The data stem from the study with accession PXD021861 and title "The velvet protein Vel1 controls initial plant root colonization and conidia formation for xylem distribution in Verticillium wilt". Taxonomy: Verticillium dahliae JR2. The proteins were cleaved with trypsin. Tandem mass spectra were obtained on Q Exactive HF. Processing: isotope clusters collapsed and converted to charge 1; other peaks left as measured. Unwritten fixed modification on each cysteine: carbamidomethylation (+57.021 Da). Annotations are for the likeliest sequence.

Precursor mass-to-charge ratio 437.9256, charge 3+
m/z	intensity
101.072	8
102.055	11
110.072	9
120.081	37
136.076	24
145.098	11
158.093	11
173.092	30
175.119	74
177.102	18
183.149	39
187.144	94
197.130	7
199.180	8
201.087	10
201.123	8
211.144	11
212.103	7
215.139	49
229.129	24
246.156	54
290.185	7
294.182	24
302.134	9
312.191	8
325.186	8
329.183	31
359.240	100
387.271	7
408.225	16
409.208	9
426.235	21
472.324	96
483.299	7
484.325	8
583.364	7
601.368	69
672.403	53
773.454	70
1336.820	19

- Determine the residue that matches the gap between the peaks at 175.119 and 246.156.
  For a gap of 71.037, the match is alanine (A), with residue mass 71.037.

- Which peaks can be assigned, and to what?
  {"359.240": "y3", "472.324": "y4", "187.144": "a2", "175.119": "y1", "773.454": "y7", "601.368": "y5", "246.156": "y2", "672.403": "y6", "215.139": "b2", "183.149": "int. PL-CO", "329.183": "b3", "173.092": "int. TA", "294.182": "int. PLT-H2O", "229.129": "y2-NH3", "426.235": "b4", "408.225": "b4-H2O", "158.093": "y1-NH3", "102.055": "immonium E", "211.144": "int. PL", "145.098": "int. TA-CO", "201.087": "int. AE", "409.208": "b4-NH3", "302.134": "int. TAE", "325.186": "int. LNP", "312.191": "int. PLT", "212.103": "int. NP", "197.130": "b2-H2O"}

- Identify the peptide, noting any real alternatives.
  TLNPLTAEIIAR, secure

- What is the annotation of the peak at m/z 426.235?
  The identity of the m/z 426.235 peak is b4: the first 4 residues (TLNP), charge 1+.

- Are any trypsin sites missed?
  Count: 0.

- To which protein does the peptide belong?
  Eukaryotic translation initiation factor 2 subunit gamma (BJF96_g4736, A0A2J8CYL5), residues 68 to 79.